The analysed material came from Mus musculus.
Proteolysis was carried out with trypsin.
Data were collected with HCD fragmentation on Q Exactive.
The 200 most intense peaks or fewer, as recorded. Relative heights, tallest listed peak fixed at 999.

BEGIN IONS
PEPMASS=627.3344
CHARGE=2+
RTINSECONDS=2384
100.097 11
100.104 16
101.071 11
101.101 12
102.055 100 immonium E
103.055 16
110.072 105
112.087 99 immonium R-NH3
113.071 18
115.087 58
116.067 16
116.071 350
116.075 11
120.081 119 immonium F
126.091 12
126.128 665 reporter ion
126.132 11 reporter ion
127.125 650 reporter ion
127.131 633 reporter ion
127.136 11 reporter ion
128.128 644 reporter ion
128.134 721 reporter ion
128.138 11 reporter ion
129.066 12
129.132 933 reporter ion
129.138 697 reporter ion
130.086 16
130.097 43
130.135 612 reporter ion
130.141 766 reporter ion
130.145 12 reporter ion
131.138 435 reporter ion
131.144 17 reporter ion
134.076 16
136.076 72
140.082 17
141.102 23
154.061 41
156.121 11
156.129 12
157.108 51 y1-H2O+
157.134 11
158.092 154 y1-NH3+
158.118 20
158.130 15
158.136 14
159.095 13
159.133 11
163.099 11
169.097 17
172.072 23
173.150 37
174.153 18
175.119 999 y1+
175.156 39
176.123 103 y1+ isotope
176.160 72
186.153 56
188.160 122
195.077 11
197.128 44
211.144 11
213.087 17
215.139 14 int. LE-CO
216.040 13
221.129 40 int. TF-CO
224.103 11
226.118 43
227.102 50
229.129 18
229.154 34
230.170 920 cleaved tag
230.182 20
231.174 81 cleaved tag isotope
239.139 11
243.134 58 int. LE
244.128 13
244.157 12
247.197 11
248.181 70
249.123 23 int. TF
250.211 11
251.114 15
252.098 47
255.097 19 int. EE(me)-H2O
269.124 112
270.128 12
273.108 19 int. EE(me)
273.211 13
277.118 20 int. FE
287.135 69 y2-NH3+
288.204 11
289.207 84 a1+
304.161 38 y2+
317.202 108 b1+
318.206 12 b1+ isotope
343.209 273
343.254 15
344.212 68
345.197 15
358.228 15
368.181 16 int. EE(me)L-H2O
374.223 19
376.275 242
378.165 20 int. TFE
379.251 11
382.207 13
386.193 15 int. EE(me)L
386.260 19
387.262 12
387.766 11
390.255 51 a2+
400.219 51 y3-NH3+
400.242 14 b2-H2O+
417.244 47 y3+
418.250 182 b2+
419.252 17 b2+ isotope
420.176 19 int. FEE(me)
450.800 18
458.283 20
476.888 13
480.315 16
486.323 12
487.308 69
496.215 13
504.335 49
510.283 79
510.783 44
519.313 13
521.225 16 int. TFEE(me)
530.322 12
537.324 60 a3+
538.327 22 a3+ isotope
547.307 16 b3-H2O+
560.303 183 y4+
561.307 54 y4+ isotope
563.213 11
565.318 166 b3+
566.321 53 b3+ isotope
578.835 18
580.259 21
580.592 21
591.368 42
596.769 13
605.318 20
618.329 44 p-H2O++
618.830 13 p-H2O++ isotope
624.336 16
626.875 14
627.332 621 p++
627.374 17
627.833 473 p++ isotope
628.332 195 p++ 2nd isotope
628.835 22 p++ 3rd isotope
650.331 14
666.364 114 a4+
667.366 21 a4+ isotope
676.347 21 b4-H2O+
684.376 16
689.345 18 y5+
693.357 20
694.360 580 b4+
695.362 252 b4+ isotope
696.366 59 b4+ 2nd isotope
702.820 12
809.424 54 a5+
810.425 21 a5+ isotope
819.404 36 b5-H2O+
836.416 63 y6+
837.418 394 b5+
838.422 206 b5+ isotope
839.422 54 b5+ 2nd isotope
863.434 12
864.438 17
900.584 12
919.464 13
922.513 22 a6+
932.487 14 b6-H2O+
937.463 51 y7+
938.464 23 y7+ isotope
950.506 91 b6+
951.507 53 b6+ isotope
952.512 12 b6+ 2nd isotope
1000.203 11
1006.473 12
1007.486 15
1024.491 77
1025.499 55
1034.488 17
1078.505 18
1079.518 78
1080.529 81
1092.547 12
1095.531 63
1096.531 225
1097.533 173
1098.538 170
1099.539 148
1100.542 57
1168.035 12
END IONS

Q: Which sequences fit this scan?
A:
1) (tmt)-STFEE(me)LER, probability 90%

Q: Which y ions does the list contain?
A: y1, y2, y3, y4, y5, y6 and y7.

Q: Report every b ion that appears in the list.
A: b1, b2, b3, b4, b5 and b6.

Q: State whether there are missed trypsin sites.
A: The peptide contains none.